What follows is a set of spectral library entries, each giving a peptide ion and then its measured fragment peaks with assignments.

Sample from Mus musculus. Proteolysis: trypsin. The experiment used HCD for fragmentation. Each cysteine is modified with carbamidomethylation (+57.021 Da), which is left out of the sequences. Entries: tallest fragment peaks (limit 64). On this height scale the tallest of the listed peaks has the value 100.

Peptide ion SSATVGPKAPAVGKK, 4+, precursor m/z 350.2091
100.076 9
101.072 6
102.055 25
104.053 8
110.061 5
110.072 4
120.081 9
127.087 14
129.066 17
129.102 100 y1-H2O
130.087 25 y1-NH3
131.082 29
141.102 8
143.118 3
145.097 12
147.077 32 a2
147.113 34 y1
155.082 14
155.118 5
157.061 6 b2-H2O
159.077 12
169.097 14
173.092 10
173.129 25
175.072 14 b2
186.124 33
201.124 5
204.135 4
226.155 20
228.098 5 b3-H2O
240.135 4 int(APA)
242.114 6
251.122 4
254.150 4 int(VGP)
262.140 4
265.166 4
268.166 5 int(PAV)
275.208 6 y2
283.177 13 int(GPK)
285.193 4 int(VGK)
297.192 5 int(PKA)
300.198 5 y6++
317.218 3
332.229 21 y3
336.203 7
339.134 4
354.214 17 int(GPKA)
420.209 5
431.298 15 y4
435.271 3
448.290 5 y9++
453.282 10 int(PAVGK)
476.801 16 y10++
502.335 8 y5
522.304 5
526.335 6 y11++
554.329 4
576.859 4 y12++
599.388 24 y6
621.373 6
625.368 5
670.425 13 y7
798.520 5 y8
952.595 3 y10
P(correct): 99%

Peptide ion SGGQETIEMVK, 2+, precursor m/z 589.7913
101.071 23 Q immonium
101.108 4 K immonium
102.055 17 E immonium
110.072 18
115.051 4
117.066 10 a2
120.081 10
127.087 4
129.066 12
129.102 100 y1-H2O
130.050 4
130.086 48 y1-NH3
136.076 23
141.102 14
143.118 18
145.061 26 b2
145.097 14
147.113 61 y1
157.097 4
159.092 5
171.077 4
173.092 5
173.129 16
183.113 8
186.087 13
187.108 11
187.144 4
197.128 9
200.139 5
201.124 20
202.082 9 b3
213.087 4
215.139 12
219.109 11
228.135 9
240.098 9
240.134 4
241.082 10
243.109 4 int(GGQ)
243.134 8
244.166 4
246.181 14 y2
248.161 9
258.109 10
258.145 4
308.160 4
326.172 4 int(ETI-H2O)
344.181 4 int(ETI)
377.222 17 y3
473.224 4 int(ETIE)
489.284 11
494.959 12
495.292 12
504.965 4
506.264 11 y4
512.963 12
513.296 11
518.637 10
518.972 9
619.349 5 y5
646.367 4
720.399 15 y6
849.435 13 y7
960.465 4 y8-NH3
P(correct): 99%

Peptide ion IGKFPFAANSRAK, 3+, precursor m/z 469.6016
115.087 11
120.081 68 F immonium
129.102 100 y1-H2O
130.086 15 y1-NH3
143.118 4 a2
147.113 14 y1
169.097 5
171.113 6 b2
177.102 8
186.124 49 int(GK)
209.092 4
217.134 42 int(FP-CO)
226.119 10
231.149 11
244.129 4
245.128 28 int(FP)
258.171 8
261.156 5
288.170 8 y5++
299.207 6 b3
304.163 6
315.182 22
316.166 19 int(PFA)
323.685 7 y6++
331.704 18
333.192 30 int(GKF)
359.205 5 y7++
367.223 7
387.202 5 int(PFAA)
392.196 4 int(FPF)
428.265 8 b4-H2O
429.221 5 int(ANSR)
430.244 4 int(GKFP)
432.737 4 y8++
435.239 5
444.256 4 y4-NH3
446.276 21 b4
447.231 9
451.245 6
461.282 18 y4
481.264 32 y9++
500.257 5
518.268 11
543.329 8 b5
549.319 7
554.798 12 y10++
558.299 14 y5-NH3
565.288 26
575.326 49 y5
589.305 10
629.336 9 y6-NH3
646.363 52 y6
650.377 21
678.372 10
690.398 5 b6
700.374 10 y7-NH3
717.400 62 y7
792.415 7
793.399 9
833.426 11
864.468 32 y8
944.495 10 y9-NH3
961.521 69 y9
1108.589 8 y10
P(correct): 99%